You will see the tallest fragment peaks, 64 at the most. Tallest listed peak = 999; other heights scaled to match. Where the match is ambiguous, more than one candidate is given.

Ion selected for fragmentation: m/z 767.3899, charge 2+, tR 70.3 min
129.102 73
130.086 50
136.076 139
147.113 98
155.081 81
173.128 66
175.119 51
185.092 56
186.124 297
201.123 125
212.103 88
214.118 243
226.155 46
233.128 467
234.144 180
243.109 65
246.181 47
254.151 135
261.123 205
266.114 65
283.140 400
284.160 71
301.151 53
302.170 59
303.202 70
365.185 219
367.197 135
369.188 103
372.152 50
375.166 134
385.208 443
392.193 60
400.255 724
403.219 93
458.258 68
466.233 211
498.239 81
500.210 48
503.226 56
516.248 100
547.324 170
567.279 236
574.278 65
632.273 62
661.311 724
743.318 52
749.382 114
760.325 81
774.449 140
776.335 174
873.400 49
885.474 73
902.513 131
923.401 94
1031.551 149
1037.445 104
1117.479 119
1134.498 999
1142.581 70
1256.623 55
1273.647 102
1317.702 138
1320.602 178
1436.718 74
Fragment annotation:
- 147.113: y1
- 246.181: y2
- 303.202: y3
- 400.255: y4
- 547.324: y5
- 774.449: y7
- 902.513: y8
- 1031.551: y9
- 1273.647: y11
- 1436.718: y12
- 261.123: b2
- 375.166: b3
- 503.226: b4
- 632.273: b5
- 760.325: b6
- 129.102: y1-18
- 130.086: y1-17
- 885.474: y8-17
- 1142.581: y10-17
- 1256.623: y11-17
- 233.128: a2
- 254.151: int PGV
- 372.152: int NQE
- 500.210: int NQEQ
- 136.076: Y immonium
Putative peptide: PYNQEQLNFPGVK
Confidence in the match: 99%
Intensity explained: 34%
Cleavages seen: 11 of 12
From protein: Hemocyanin C-terminal domain-containing protein (g.21748, A0A1B6F5E8)
Order taken from the database: L7-N8

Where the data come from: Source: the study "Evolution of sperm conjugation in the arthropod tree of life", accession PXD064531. Recorded for this sample: organism: Cuerna striata; material: spermatostyles (pooled from several males); extract: SDS-PAGE gel slice, in-gel tryptic digest; fraction: gel slice 3. The proteins were cleaved with trypsin. Mass spectrometer used: Orbitrap Fusion Lumos.